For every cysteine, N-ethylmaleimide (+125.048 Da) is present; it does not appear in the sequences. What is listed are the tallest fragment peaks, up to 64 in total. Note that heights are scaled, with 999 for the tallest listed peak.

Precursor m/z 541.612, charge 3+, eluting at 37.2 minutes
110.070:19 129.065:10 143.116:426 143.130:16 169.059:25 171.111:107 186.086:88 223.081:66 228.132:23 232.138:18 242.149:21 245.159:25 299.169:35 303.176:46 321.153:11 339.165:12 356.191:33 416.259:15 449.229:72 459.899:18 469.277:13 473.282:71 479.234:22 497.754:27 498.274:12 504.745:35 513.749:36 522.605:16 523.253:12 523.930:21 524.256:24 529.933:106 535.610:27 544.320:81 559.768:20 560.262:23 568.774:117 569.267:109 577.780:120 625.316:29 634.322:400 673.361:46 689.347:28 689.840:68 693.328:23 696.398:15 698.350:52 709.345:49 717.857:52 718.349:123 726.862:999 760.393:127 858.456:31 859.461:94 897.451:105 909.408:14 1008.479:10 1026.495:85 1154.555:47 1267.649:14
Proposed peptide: GLGQIQEHSEAGLAGR, probability 0.99
Mods: none
Elemental formula: C67H111N23O24
Calculated mass: 1621.8172 Da
Intensity explained: 86%
Cleavages seen: 14 of 15
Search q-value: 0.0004
Protein: RHTO0S13e03466g1_1 (RHTO0S_13e03466g, A0A061BAF9)
Position in protein: 106-121
Protein's organism: Rhodotorula toruloides
Interpreted peaks: imm(H) = 110.070, int. AG = 129.065, a2 = 143.116, b2 = 171.111, int. GQ = 186.086, b3 = 228.132, y2 = 232.138, int. QI = 242.149, int. LGQ = 299.169, y3 = 303.176, b4-17 = 339.165, b4 = 356.191, y4 = 416.259, y9(2+) = 449.229, b5 = 469.277, y5 = 473.282, y10-18(2+) = 504.745, y10(2+) = 513.749, y15(3+) = 522.605, precursor-18(3+) = 535.610, y6 = 544.320, y11-18(2+) = 568.774, y11-17(2+) = 569.267, y11(2+) = 577.780, y12-18(2+) = 625.316, y12(2+) = 634.322, y7 = 673.361, y13-18(2+) = 689.347, y13-17(2+) = 689.840, y13(2+) = 698.350, b7-17 = 709.345, y14-18(2+) = 717.857, y14-17(2+) = 718.349, y14(2+) = 726.862, y8 = 760.393, y9 = 897.451, y10-18 = 1008.479, y10 = 1026.495, y11 = 1154.555

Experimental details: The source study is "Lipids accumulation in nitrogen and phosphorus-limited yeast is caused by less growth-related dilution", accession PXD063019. Species listed for the study: Yarrowia lipolytica and Rhodotorula toruloides. Sample conditions: strain: IFO0880; material: cells; method: label-free data-dependent acquisition, Orbitrap Fusion Lumos. Protein digestion was performed with trypsin. Fragmentation type: HCD.